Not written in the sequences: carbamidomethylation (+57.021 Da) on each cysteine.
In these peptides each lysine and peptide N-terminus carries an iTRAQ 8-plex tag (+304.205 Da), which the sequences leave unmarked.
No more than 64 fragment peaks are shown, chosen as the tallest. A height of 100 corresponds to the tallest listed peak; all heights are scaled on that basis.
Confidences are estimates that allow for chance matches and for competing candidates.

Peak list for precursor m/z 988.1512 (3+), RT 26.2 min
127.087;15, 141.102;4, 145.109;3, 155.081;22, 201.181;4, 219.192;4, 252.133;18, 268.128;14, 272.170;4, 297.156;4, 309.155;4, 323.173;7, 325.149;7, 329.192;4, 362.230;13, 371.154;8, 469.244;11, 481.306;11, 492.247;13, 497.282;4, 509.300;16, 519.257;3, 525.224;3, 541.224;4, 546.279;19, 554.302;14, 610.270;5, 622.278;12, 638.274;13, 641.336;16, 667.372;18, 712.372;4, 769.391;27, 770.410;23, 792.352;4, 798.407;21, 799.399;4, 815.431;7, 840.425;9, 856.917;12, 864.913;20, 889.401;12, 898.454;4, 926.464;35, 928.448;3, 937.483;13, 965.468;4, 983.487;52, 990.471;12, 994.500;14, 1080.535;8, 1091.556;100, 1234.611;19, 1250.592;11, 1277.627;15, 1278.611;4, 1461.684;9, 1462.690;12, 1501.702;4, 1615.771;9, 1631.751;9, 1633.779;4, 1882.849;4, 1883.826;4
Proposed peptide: GFTGMQGPP[+15.9949]GPPGPSGEPGPAGASGPAGPR
Estimated confidence: 45%
Alternatives: GFTGMQGPPGPP[+15.9949]GPSGEPGPAGASGPAGPR - 45%; GFTGMQGPPGP[+15.9949]PGPSGEPGPAGASGPAGPR - 10%
Source protein: Collagen type I alpha 1 (COLlA1, E2GK07); Position in protein: 1097-1126; Organism: Ctenopharyngodon idella
Peak assignments under the best match: 127.087 -> GP-CO internal | 155.081 -> GP internal | 252.133 -> GPP internal | 268.128 -> GPP[+15.9949] internal | 272.170 -> y2 | 297.156 -> PAGA internal | 309.155 -> GPPG internal | 325.149 -> GPP[+15.9949]G internal | 329.192 -> y3 | 362.230 -> b1 | 371.154 -> PSGE internal | 469.244 -> y11++ | 481.306 -> a2 | 497.282 -> y5 | 509.300 -> b2 | 519.257 -> PP[+15.9949]GPPG internal | 525.224 -> PGPSGE internal | 546.279 -> y13++ | 554.302 -> y6 | 641.336 -> y7 | 667.372 -> b4 | 712.372 -> y8 | 769.391 -> y9 | 770.410 -> a5 | 798.407 -> b5 | 840.425 -> y10 | 856.917 -> y20++ | 926.464 -> b6 | 937.483 -> y11 | 965.468 -> b7-H2O | 983.487 -> b7 | 990.471 -> y23++ | 994.500 -> y12 | 1080.535 -> b8 | 1091.556 -> y13 | 1250.592 -> b10 | 1277.627 -> y15 | 1461.684 -> y17 | 1462.690 -> y17 M+1 | 1501.702 -> y18-NH3 | 1615.771 -> y19

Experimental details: Enzyme: trypsin. The data come from Q Exactive.